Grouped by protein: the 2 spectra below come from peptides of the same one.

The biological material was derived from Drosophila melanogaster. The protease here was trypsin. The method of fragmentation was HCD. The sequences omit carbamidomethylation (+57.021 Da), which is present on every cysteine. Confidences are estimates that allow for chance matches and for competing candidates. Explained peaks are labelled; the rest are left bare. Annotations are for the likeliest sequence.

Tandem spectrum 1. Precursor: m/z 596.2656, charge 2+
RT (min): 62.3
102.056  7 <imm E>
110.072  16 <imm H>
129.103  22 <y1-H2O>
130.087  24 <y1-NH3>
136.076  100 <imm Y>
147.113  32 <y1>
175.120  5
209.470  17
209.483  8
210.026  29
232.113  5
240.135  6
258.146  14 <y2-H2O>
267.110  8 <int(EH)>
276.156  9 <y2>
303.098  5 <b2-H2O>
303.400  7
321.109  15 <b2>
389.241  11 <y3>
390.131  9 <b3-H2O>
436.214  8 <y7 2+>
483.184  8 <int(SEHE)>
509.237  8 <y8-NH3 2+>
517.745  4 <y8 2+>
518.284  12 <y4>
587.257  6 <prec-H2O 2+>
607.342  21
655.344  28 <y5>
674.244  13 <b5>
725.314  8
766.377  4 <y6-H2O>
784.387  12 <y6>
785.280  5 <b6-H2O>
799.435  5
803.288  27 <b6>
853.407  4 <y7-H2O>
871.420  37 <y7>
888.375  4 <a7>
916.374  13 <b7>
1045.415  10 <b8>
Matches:
* (+27.99)-EYSEHELEK - 0.90

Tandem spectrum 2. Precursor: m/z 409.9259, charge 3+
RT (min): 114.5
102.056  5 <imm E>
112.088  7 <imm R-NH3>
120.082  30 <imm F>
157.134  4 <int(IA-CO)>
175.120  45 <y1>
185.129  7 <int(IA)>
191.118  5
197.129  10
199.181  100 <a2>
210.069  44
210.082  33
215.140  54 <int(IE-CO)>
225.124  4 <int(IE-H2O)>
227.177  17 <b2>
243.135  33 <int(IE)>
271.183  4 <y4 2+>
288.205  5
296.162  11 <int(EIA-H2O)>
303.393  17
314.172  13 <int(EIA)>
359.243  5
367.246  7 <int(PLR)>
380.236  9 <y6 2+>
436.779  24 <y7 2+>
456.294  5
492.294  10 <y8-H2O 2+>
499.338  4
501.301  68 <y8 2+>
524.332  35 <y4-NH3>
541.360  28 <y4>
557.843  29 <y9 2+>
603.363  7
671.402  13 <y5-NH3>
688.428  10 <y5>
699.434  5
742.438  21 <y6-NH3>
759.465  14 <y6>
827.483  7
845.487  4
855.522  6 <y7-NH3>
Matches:
* IIEIAFPLRR - 0.99

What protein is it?
Glutamate dehydrogenase, mitochondrial (Gdh, P54385).

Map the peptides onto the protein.
IIEIAFPLRR (106-115), EYSEHELEK (183-191).

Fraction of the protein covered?
A total of 19 of 562 residues (3%).